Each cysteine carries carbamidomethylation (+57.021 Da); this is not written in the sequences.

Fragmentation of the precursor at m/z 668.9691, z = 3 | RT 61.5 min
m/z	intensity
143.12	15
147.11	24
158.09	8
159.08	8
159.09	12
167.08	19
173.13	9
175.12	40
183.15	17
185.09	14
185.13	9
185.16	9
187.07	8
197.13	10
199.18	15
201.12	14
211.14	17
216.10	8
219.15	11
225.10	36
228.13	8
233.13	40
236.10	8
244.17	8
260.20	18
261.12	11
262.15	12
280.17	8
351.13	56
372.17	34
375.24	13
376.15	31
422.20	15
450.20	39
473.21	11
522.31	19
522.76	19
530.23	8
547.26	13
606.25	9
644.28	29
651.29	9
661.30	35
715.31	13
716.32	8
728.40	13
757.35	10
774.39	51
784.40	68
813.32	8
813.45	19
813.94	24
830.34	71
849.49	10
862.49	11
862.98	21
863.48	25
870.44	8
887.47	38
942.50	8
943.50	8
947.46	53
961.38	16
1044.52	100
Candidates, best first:
  SHFTGNADMPYDFFLSR: very high
Formula: C91H125N23O27S; Theoretical neutral mass: 2003.8836 Da; Precursor mass error: +0.9 ppm; Cleavages seen: 14 of 16; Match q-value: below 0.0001; Protein match: Myo-inositol 2-dehydrogenase putative (PHATR_3639, B5Y3B2); Position in protein: 277-293; Precursor neutral mass: 2003.885 Da; Residues whose order the peaks leave open: S1-H2, D12-F13
Peak annotations:
143.12	15	n/a
147.11	24	n/a
158.09	8	y1-NH3
159.08	8	internal TG
159.09	12	n/a
167.08	19	n/a
173.13	9	internal LS-CO
175.12	40	y1
183.15	17	n/a
185.09	14	n/a
185.13	9	n/a
185.16	9	n/a
187.07	8	internal AD
197.13	10	n/a
199.18	15	n/a
201.12	14	internal LS
211.14	17	n/a
216.10	8	n/a
219.15	11	n/a
225.10	36	b2
228.13	8	n/a
233.13	40	internal PY-CO
236.10	8	n/a
244.17	8	n/a
260.20	18	n/a
261.12	11	internal PY
262.15	12	y2
280.17	8	n/a
351.13	56	n/a
372.17	34	b3
375.24	13	y3
376.15	31	internal PYD
422.20	15	n/a
450.20	39	n/a
473.21	11	b4
522.31	19	y4
522.76	19	y8^2
530.23	8	b5
547.26	13	n/a
606.25	9	n/a
644.28	29	b6
651.29	9	n/a
661.30	35	n/a
715.31	13	b7
716.32	8	n/a
728.40	13	n/a
757.35	10	n/a
774.39	51	n/a
784.40	68	y6
813.32	8	b8-NH3
813.45	19	n/a
813.94	24	n/a
830.34	71	b8
849.49	10	n/a
862.49	11	n/a
862.98	21	n/a
863.48	25	n/a
870.44	8	n/a
887.47	38	n/a
942.50	8	n/a
943.50	8	n/a
947.46	53	y7
961.38	16	b9
1044.52	100	y8

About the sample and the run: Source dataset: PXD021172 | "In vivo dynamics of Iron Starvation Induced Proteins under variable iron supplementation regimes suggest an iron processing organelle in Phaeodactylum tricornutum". Organism: Phaeodactylum tricornutum. Sample details: material: cells. Peptides were produced with trypsin as the protease. Data acquired on Q Exactive Plus.